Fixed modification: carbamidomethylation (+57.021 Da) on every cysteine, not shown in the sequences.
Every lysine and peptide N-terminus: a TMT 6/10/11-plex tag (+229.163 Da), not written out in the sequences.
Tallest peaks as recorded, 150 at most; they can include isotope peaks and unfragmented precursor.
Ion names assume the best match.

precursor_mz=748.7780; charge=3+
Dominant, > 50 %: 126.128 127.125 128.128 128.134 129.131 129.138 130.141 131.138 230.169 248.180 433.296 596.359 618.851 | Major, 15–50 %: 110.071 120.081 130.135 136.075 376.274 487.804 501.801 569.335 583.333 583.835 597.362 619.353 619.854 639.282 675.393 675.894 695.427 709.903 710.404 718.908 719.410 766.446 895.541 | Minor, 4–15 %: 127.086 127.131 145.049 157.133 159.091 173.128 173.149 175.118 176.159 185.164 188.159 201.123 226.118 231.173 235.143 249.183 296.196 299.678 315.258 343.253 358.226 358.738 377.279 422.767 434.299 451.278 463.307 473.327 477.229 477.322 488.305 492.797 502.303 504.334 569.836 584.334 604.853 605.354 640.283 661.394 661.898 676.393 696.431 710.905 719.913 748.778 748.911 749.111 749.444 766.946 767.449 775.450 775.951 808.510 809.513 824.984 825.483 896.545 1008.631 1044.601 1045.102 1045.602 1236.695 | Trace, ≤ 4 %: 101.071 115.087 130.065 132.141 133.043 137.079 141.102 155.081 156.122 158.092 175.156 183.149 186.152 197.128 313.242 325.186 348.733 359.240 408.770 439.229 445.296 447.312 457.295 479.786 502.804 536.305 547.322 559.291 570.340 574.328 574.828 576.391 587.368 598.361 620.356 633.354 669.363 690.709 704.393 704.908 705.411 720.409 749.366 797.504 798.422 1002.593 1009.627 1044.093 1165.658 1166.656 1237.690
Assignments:
* 376.27 = y1
* 433.30 = y2
* 596.36 = y3
* 695.43 = y4
* 808.51 = y5
* 895.54 = y6
* 1008.63 = y7
* 358.74 = b2++
* 422.77 = b3++
* 451.28 = b4++
* 1002.59 = b5
* 501.80 = b5++
* 1165.66 = b6
* 583.33 = b6++
* 1236.70 = b7
* 618.85 = b7++
* 675.39 = b8++
* 718.91 = b9++
* 775.45 = b10++
* 824.98 = b11++
* 492.80 = b5-H2O++
* 574.33 = b6-H2O++
* 709.90 = b9-H2O++
* 766.45 = b10-H2O++
* 748.78 = p+++
* 173.13 = int(LS-CO)
* 201.12 = int(LS)
* 101.07 = imm. Q
* 136.08 = imm. Y
* 230.17 = intact tag
* 126.13 = reporter ion
* 127.13 = reporter ion
* 127.13 = reporter ion
* 128.13 = reporter ion
* 128.13 = reporter ion
* 129.13 = reporter ion
* 129.14 = reporter ion
* 130.14 = reporter ion
* 130.14 = reporter ion
* 131.14 = reporter ion
* 132.14 = reporter ion iso1
* 137.08 = imm. Y iso1
* 231.17 = intact tag iso1
* 359.24 = b2++ iso1
* 377.28 = y1 iso1
* 434.30 = y2 iso1
* 502.30 = b5++ iso1
* 502.80 = b5++ iso2
* 574.83 = b6-H2O++ iso1
* 583.84 = b6++ iso1
* 584.33 = b6++ iso2
* 597.36 = y3 iso1
* 598.36 = y3 iso2
* 619.35 = b7++ iso1
* 619.85 = b7++ iso2
* 620.36 = b7++ iso3
* 675.89 = b8++ iso1
* 676.39 = b8++ iso2
* 696.43 = y4 iso1
* 710.40 = b9-H2O++ iso1
* 710.91 = b9-H2O++ iso2
* 719.41 = b9++ iso1
* 719.91 = b9++ iso2
* 720.41 = b9++ iso3
* 749.11 = p+++ iso1
* 749.44 = p+++ iso2
* 766.95 = b10-H2O++ iso1
* 767.45 = b10-H2O++ iso2
* 775.95 = b10++ iso1
* 809.51 = y5 iso1
* 825.48 = b11++ iso1
* 896.55 = y6 iso1
* 1009.63 = y7 iso1
* 1166.66 = b6 iso1
* 1237.69 = b7 iso1
Hits:
- KEQGTYALSLVYGK (99%)
Modifications: only the fixed ones | Elemental formula: C95[13C]12H173N20[15N]3O28 | Calculated mass: 2243.3134 Da | Mass error: -0.5 ppm | Intensity explained: 77% | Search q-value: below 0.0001 | Protein: Tyrosine-protein kinase ZAP-70 (Zap70, P43404) | Location: 193-206 | Observed mass: 2243.312 Da

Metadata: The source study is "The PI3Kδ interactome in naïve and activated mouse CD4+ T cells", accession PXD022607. The sample was prepared from Mus musculus. Sample details: material: CD4+ T cell blasts; extract: streptavidin affinity purification; mixed: p110δ-AviTag vs control pull-down, unstimulated vs TCR-stimulated. Digest: trypsin. Data were collected with HCD fragmentation on Q Exactive Plus.